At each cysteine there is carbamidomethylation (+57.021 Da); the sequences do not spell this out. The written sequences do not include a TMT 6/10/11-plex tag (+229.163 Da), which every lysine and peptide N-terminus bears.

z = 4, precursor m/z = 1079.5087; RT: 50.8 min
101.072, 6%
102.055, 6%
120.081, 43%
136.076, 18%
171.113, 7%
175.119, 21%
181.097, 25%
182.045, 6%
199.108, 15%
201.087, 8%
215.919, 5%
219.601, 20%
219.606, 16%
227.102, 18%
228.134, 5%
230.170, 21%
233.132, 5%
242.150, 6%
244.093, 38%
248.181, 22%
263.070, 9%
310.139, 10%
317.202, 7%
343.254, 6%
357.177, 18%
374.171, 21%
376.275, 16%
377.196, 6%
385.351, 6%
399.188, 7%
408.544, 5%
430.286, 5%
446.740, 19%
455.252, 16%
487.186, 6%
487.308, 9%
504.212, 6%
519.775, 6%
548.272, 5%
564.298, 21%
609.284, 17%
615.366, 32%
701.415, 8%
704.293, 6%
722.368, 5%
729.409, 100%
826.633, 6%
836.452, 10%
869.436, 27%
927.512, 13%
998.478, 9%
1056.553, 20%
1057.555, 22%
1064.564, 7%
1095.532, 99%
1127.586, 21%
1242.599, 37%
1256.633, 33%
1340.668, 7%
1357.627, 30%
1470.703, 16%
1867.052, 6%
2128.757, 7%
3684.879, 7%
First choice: SLGQNPTEAELQDM[Oxidation]INEVDADGNGTIDFPEFLTMMAR
Probability correct: 99%
Calculated monoisotopic mass: 4313.9969 Da | Share of listed intensity explained: 76% | Bond coverage: 19 of 36 | Protein match: Calmodulin-1 (CALM1, P0DP23) | Position in protein: 39-75 | Species: Homo sapiens | Measured neutral mass: 4314.006 Da
Peak identities:
| m/z | ion |
|---|---|
| 101.07 | imm(Q) |
| 102.06 | imm(E) |
| 120.08 | imm(F) |
| 171.11 | internal LG |
| 175.12 | y1 |
| 181.10 | internal PT-H2O |
| 199.11 | internal PT |
| 201.09 | internal EA |
| 227.10 | internal PE |
| 228.13 | internal IN |
| 230.17 | cleaved tag |
| 242.15 | internal LQ |
| 244.09 | internal QD |
| 263.07 | internal DM[Oxidation] |
| 317.20 | b1 |
| 357.18 | internal LQD |
| 374.17 | internal FPE |
| 377.20 | y3 |
| 399.19 | internal PTEA |
| 430.29 | b2 |
| 487.31 | b3 |
| 504.21 | internal LQDM[Oxidation] |
| 548.27 | y9++ |
| 609.28 | y5 |
| 615.37 | b4 |
| 701.42 | a5 |
| 722.37 | y6 |
| 729.41 | b5 |
| 869.44 | y7 |
| 927.51 | b7 |
| 998.48 | y8 |
| 1056.55 | b8 |
| 1057.56 | b8 isotope |
| 1095.53 | y9 |
| 1127.59 | b9 |
| 1242.60 | y10 |
| 1256.63 | b10 |
| 1357.63 | y11 |
| 1470.70 | y12 |

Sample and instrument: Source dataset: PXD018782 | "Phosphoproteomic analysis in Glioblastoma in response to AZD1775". Species of origin: Homo sapiens. Protease used: trypsin. The fragmentation method was HCD.